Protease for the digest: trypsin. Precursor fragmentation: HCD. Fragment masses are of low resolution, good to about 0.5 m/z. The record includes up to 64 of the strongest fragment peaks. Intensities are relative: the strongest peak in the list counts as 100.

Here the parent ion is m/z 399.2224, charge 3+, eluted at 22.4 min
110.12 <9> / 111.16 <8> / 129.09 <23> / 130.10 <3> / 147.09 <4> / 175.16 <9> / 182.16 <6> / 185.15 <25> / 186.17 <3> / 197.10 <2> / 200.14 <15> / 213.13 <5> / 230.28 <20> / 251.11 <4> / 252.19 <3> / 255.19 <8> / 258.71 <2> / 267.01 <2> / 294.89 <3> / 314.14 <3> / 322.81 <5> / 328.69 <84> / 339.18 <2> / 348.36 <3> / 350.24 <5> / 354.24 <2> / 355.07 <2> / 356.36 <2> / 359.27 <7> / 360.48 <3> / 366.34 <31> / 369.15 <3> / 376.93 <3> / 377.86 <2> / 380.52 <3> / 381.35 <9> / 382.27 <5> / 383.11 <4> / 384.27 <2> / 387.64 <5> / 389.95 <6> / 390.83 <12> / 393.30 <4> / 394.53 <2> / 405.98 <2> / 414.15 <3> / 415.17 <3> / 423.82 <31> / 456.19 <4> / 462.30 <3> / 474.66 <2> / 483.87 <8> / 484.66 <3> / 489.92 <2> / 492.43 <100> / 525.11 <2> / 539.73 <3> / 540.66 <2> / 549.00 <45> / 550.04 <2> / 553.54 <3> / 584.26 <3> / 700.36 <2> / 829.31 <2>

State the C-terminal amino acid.
Arginine [R].

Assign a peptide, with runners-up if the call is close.
VLHEEEKRR [99%]

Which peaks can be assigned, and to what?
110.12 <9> imm. H / 111.16 <8> ? / 129.09 <23> ? / 130.10 <3> ? / 147.09 <4> ? / 175.16 <9> y1 / 182.16 <6> ? / 185.15 <25> a2 / 186.17 <3> ? / 197.10 <2> ? / 200.14 <15> ? / 213.13 <5> b2 / 230.28 <20> y3++ / 251.11 <4> ? / 252.19 <3> ? / 255.19 <8> ? / 258.71 <2> ? / 267.01 <2> ? / 294.89 <3> y4++ / 314.14 <3> ? / 322.81 <5> ? / 328.69 <84> y7+++ / 339.18 <2> ? / 348.36 <3> ? / 350.24 <5> b3 / 354.24 <2> ? / 355.07 <2> ? / 356.36 <2> ? / 359.27 <7> y5++ / 360.48 <3> ? / 366.34 <31> y8+++ / 369.15 <3> ? / 376.93 <3> ? / 377.86 <2> ? / 380.52 <3> ? / 381.35 <9> ? / 382.27 <5> ? / 383.11 <4> ? / 384.27 <2> ? / 387.64 <5> ? / 389.95 <6> ? / 390.83 <12> ? / 393.30 <4> ? / 394.53 <2> ? / 405.98 <2> ? / 414.15 <3> ? / 415.17 <3> ? / 423.82 <31> y6++ / 456.19 <4> ? / 462.30 <3> ? / 474.66 <2> ? / 483.87 <8> ? / 484.66 <3> ? / 489.92 <2> ? / 492.43 <100> y7++ / 525.11 <2> ? / 539.73 <3> ? / 540.66 <2> ? / 549.00 <45> y8++ / 550.04 <2> ? / 553.54 <3> ? / 584.26 <3> ? / 700.36 <2> ? / 829.31 <2> ?